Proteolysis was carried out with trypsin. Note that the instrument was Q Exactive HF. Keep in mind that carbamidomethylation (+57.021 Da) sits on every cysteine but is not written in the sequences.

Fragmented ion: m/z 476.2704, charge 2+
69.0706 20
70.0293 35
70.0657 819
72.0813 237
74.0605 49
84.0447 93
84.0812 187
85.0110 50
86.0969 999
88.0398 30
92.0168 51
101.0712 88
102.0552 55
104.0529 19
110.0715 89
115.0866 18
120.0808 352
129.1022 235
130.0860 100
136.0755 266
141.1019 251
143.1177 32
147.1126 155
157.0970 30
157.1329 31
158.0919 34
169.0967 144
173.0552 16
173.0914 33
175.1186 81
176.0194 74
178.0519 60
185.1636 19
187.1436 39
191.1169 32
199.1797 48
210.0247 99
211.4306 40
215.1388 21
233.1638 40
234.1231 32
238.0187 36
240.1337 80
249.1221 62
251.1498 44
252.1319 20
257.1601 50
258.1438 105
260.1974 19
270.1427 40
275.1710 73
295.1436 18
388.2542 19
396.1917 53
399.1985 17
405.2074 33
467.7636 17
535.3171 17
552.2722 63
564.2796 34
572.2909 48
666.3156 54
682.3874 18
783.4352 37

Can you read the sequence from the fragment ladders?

The precursor, m/z 476.2704 with charge state 2+, has neutral mass 950.526 Da.

Reading the y ions from the C-terminus, with water plus a proton (19.018) as the start:
y1 147.1126: +128.0948 = K
y2 275.1710: +128.0584 = Q
y3 388.2542: +113.0832 = L/I
y4 535.3171: +147.0629 = F
y5 682.3874: +147.0703 = F
y6 783.4352: +101.0478 = T
From the end of the y ladder to the whole peptide (MH+): 168.10 = a gap (could be A + P, in either order)

In the b series, reading runs from the N-terminus and begins at a proton (1.007):
b2 169.0967: +168.0894 = a gap (could be A + P, in either order)
b3 270.1427: +101.0460 = T
b5 564.2796: +294.1369 = perhaps F + F
Spacing between the final b ion and MH+ minus water: 369.24 = a gap, not read here

That gives (168.0894 Da)TFFLQK; these steps do not settle the rest. L is written for L/I.

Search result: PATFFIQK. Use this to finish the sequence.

168.0894: PA, 168.090 by calculation
The peptide's calculated mass is 950.523 Da.

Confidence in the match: very high
Fragment annotation: 70.0657 is immonium P | 74.0605 is immonium T | 84.0447 is immonium Q-NH3 | 84.0812 is immonium K-NH3 | 86.0969 is immonium L/I | 101.0712 is immonium Q | 120.0808 is immonium F | 129.1022 is y1-H2O | 130.0860 is y1-NH3 | 141.1019 is a2 | 147.1126 is y1 | 169.0967 is b2 | 173.0914 is internal AT | 249.1221 is internal TF | 252.1319 is b3-H2O | 257.1601 is y2-H2O | 258.1438 is y2-NH3 | 270.1427 is b3 | 275.1710 is y2 | 295.1436 is internal FF | 388.2542 is y3 | 396.1917 is internal TFF | 399.1985 is b4-H2O | 535.3171 is y4 | 564.2796 is b5 | 682.3874 is y5 | 783.4352 is y6